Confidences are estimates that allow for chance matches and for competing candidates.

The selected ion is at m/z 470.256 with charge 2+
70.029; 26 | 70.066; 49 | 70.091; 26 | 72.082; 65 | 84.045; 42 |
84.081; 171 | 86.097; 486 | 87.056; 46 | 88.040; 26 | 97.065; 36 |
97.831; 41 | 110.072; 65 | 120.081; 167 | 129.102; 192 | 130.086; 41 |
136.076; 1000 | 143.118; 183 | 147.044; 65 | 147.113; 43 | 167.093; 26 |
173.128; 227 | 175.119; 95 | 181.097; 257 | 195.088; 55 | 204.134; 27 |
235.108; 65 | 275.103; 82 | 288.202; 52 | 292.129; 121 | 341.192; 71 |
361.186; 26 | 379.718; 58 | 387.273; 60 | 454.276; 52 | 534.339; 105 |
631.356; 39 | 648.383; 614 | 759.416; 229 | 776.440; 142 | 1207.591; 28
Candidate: YQNFVLR, probability 99%
Theoretical neutral mass: 938.4974 Da
Precursor neutral mass: 938.497 Da
Stretches of unproven order: none
Identified fragments: 175.119 y1; 288.202 y2; 387.273 y3; 534.339 y4; 648.383 y5; 776.440 y6; 292.129 b2; 631.356 y5-17; 759.416 y6-17; 275.103 b2-17; 361.186 int. NFV; 72.082 Imm-V; 84.045 Imm-Q-17; 86.097 Imm-L/I; 87.056 Imm-N; 120.081 Imm-F; 136.076 Imm-Y

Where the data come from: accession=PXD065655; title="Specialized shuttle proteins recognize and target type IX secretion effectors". The material is from Flavobacterium johnsoniae. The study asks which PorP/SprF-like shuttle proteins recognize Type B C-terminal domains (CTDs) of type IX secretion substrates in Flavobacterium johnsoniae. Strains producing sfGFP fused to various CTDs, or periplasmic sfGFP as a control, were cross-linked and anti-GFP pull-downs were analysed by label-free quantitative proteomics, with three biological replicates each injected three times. Experimental condition: strain: CJ1827 (streptomycin-resistant derivative of ATCC 17061); material: cell lysate; medium: Casitone Yeast Extract (CYE); extract: anti-GFP co-immunoprecipitation after DSSO cross-linking. Proteins were digested with trypsin. The instrument was Q Exactive Plus. The software merged each recognised isotope cluster into one peak at charge 1.